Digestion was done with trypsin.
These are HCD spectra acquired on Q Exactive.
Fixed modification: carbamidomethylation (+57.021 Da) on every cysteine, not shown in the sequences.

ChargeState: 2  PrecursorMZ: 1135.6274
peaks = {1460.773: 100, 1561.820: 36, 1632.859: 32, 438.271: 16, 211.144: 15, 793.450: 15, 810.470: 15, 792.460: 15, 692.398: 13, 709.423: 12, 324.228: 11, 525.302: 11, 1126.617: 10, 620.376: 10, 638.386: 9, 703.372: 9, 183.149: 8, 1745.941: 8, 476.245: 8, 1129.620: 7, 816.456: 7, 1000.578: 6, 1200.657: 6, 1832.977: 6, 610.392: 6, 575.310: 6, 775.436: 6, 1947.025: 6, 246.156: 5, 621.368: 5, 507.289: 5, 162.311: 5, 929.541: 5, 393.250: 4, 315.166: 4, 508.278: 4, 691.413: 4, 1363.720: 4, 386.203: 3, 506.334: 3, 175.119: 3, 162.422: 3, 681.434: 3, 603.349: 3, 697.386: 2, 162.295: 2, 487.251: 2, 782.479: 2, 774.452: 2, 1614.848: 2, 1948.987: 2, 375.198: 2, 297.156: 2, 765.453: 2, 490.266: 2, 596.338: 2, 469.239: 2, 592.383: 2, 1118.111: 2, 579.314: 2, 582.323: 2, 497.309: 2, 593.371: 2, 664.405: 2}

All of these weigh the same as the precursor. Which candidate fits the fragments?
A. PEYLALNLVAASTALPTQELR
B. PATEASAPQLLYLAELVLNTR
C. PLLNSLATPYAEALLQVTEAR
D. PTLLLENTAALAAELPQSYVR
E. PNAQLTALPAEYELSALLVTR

C. b and y ions matched to peaks: 1 for A, 3 for B, 25 for C, 1 for D and 1 for E.

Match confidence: 99%
Ion assignments: y1 175.119 | y2 246.156 | y3 375.198 | y4 476.245 | y5 575.310 | y6 703.372 | y7 816.456 | y8 929.541 | y9 1000.578 | y10 1129.620 | y11 1200.657 | y12 1363.720 | y13 1460.773 | y14 1561.820 | y15 1632.859 | y16 1745.941 | y17 1832.977 | y18 1947.025 | b2 211.144 | b3 324.228 | b4 438.271 | b5 525.302 | b6 638.386 | b7 709.423 | b8 810.470 | y15-H2O 1614.848 | b5-H2O 507.289 | b5-NH3 508.278 | b6-H2O 620.376 | b7-H2O 691.413 | b7-NH3 692.398 | b8-H2O 792.460 | b8-NH3 793.450 | a2 183.149 | a5 497.309 | a6 610.392 | a8 782.479 | parent-H2O^2 1126.617 | internal LNS-H2O 297.156 | internal LNS 315.166 | internal NSLA 386.203